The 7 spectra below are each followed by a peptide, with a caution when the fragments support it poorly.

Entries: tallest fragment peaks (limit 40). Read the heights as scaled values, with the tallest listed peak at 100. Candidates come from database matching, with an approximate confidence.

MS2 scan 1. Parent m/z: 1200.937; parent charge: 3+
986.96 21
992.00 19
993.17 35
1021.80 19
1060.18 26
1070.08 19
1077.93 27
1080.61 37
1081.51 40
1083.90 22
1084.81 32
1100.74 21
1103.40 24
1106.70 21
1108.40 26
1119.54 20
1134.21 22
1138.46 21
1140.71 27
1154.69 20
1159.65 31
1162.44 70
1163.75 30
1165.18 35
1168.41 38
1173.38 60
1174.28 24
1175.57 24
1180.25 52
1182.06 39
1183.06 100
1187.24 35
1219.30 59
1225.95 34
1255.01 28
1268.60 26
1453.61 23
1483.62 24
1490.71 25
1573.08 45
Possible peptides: no confident match
Measured neutral mass: 3599.789 Da

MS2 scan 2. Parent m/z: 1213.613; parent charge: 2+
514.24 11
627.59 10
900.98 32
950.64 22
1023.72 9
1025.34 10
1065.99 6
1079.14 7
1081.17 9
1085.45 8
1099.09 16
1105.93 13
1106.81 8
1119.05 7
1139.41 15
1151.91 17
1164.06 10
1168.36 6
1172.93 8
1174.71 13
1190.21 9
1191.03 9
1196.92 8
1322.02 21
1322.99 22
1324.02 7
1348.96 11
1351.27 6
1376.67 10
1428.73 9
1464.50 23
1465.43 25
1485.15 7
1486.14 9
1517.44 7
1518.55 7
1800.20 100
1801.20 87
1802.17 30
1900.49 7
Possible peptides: unassigned
Measured neutral mass: 2425.211 Da

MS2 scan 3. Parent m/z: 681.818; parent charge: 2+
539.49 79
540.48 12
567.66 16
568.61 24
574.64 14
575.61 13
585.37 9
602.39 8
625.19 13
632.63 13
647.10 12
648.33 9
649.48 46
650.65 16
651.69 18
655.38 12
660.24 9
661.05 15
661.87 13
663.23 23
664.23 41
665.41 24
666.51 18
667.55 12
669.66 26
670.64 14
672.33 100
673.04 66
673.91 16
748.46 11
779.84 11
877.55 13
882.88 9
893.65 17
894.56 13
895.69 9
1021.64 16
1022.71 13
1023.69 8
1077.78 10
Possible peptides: not identified
Measured neutral mass: 1361.621 Da

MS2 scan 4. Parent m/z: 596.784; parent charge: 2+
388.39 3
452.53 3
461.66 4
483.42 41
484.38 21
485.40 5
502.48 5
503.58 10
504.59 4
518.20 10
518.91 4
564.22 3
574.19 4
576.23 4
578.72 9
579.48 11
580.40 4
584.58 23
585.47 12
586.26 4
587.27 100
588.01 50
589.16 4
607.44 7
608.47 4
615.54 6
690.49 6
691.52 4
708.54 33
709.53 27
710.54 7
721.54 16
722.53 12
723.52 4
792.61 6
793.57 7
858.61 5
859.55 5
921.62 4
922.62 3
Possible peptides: unassigned
Measured neutral mass: 1191.553 Da

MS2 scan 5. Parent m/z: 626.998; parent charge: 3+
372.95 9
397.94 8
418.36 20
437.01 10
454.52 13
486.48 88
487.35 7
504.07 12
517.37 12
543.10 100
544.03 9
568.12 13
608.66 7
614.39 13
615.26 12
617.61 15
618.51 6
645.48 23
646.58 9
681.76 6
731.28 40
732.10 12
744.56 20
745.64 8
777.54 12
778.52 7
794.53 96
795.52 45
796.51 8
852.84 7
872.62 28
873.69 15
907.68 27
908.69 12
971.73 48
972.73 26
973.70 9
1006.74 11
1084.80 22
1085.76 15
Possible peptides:
- PFSEALVQVLYNVNER as its M+1 isotope (0.90)
Mods: none
Measured neutral mass: 1877.972 Da (M+1 peak)
Peak identities:
b7^2	372.95
y6^2	397.94
y3	418.36
b8^2	437.01
y7^2	454.52
b9^2	486.48
y8^2	504.07
y4	517.37
b10^2	543.10
y9^2	568.12
y10-H2O^2	608.66
y10^2	617.61
b6	645.48
b6+i	646.58
b12^2	681.76
b13^2	731.28
b7	744.56
b7+i	745.64
y6-NH3	777.54
y6-NH3+i	778.52
y6	794.53
y6+i	795.52
b15^2	852.84
b8	872.62
b8+i	873.69
y7	907.68
y7+i	908.69
b9	971.73
b9+i	972.73
y8	1006.74
b10	1084.80
b10+i	1085.76

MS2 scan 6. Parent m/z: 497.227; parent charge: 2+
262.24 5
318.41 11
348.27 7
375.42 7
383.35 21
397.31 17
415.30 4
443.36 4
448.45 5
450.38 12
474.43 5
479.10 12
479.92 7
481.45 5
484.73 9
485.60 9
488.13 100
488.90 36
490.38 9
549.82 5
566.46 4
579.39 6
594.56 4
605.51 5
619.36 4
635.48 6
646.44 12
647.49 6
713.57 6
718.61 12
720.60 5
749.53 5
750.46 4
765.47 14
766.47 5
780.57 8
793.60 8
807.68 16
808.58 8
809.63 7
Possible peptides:
- LDWEAM(+15.99)GR (0.45)
Measured neutral mass: 992.439 Da
Peak identities:
y6^2	383.35
b3-H2O	397.31
b3	415.30
y4	450.38
prec-H2O^2	488.13
y5	579.39
y6	765.47
y6+i	766.47

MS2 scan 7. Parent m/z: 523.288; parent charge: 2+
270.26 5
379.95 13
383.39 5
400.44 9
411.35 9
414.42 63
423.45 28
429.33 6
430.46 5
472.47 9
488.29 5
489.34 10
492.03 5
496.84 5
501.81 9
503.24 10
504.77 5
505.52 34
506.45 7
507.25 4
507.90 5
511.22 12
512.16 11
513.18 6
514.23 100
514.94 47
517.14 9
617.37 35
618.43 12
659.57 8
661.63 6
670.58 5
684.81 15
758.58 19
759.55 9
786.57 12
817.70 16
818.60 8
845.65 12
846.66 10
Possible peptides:
- LSSPATLNSR (0.30)
Measured neutral mass: 1044.561 Da
Peak identities:
b3-H2O	270.26
y7^2	379.95
y8-H2O^2	414.42
y8^2	423.45
y4-NH3	472.47
y4	489.34
prec-H2O^2	514.23
y6	661.63
b7	670.58
y7	758.58
y7+i	759.55
y8	845.65

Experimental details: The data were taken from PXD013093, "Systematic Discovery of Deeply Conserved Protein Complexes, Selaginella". Source species: Selaginella moellendorffii. Digest: trypsin. Analysis was carried out on Orbitrap Fusion Lumos. The fragment scans are low resolution (about ±0.5 m/z).